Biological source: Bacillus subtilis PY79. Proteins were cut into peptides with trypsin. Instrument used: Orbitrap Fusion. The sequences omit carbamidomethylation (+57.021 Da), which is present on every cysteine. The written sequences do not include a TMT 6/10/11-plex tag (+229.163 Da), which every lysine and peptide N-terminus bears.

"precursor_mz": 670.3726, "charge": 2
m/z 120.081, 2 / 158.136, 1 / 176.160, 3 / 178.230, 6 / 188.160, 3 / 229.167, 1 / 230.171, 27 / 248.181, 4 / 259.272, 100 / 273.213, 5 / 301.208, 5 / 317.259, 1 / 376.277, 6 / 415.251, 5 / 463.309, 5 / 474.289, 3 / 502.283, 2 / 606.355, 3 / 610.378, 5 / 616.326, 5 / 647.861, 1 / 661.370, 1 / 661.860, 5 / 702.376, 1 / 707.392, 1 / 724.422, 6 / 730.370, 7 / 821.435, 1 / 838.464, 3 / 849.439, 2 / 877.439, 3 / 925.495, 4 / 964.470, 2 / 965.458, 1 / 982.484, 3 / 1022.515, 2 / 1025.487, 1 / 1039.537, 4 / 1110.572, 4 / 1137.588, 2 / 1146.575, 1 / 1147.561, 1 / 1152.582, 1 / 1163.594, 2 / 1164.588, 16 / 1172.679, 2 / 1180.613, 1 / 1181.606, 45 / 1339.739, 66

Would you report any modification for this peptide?
Nope.

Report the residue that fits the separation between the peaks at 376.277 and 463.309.
The residue mass of serine (S) is 87.032, which matches the gap of 87.032.

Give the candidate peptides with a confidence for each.
* ANSNNFSK (99%)

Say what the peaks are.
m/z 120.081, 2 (immonium F) / 158.136, 1 (?) / 176.160, 3 (?) / 178.230, 6 (?) / 188.160, 3 (?) / 229.167, 1 (?) / 230.171, 27 (tag ion) / 248.181, 4 (?) / 259.272, 100 (?) / 273.213, 5 (a1) / 301.208, 5 (b1) / 317.259, 1 (?) / 376.277, 6 (y1) / 415.251, 5 (b2) / 463.309, 5 (y2) / 474.289, 3 (a3) / 502.283, 2 (b3) / 606.355, 3 (?) / 610.378, 5 (y3) / 616.326, 5 (b4) / 647.861, 1 (?) / 661.370, 1 (p-H2O²⁺) / 661.860, 5 (p-NH3²⁺) / 702.376, 1 (a5) / 707.392, 1 (y4-NH3) / 724.422, 6 (y4) / 730.370, 7 (b5) / 821.435, 1 (y5-NH3) / 838.464, 3 (y5) / 849.439, 2 (a6) / 877.439, 3 (b6) / 925.495, 4 (y6) / 964.470, 2 (b7) / 965.458, 1 (?) / 982.484, 3 (?) / 1022.515, 2 (y7-NH3) / 1025.487, 1 (?) / 1039.537, 4 (y7) / 1110.572, 4 (?) / 1137.588, 2 (?) / 1146.575, 1 (?) / 1147.561, 1 (?) / 1152.582, 1 (?) / 1163.594, 2 (?) / 1164.588, 16 (?) / 1172.679, 2 (?) / 1180.613, 1 (?) / 1181.606, 45 (?) / 1339.739, 66 (p)

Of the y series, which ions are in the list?
y1, y2, y3, y4, y5, y6 and y7.